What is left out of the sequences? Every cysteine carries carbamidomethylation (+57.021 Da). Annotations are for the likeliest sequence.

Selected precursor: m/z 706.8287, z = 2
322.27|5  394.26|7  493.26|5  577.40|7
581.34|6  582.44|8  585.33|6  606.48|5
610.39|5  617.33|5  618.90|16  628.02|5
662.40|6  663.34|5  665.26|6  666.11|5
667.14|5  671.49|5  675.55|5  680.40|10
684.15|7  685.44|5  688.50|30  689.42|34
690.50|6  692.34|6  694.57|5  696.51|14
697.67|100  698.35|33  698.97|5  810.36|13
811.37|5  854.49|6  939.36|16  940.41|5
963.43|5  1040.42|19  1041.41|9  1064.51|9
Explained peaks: 697.67: parent-H2O(2+), 1040.42: y_8, 618.90: y_10-H2O(2+), 939.36: y_7, 696.51: y_5, 810.36: y_6, 1041.41: y_8 M+1, 577.40: y_9(2+), 581.34: y_4, 585.33: b_6-H2O, 963.43: b_9, 811.37: y_6 M+1, 940.41: y_7 M+1, 322.27: y_2
Peptide: TGTLTENDMQFR 0.99
PTMs: none
Formula: C58H93N17O22S
Error: +1.9 ppm
Bond coverage: 8 of 11

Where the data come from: Species sampled: Magallana gigas. Recorded for this sample: material: gill mitochondria; extract: phosphoprotein-enriched mitochondrial proteins. Proteolytic enzyme: trypsin. Fragment tolerance: 0.5 m/z.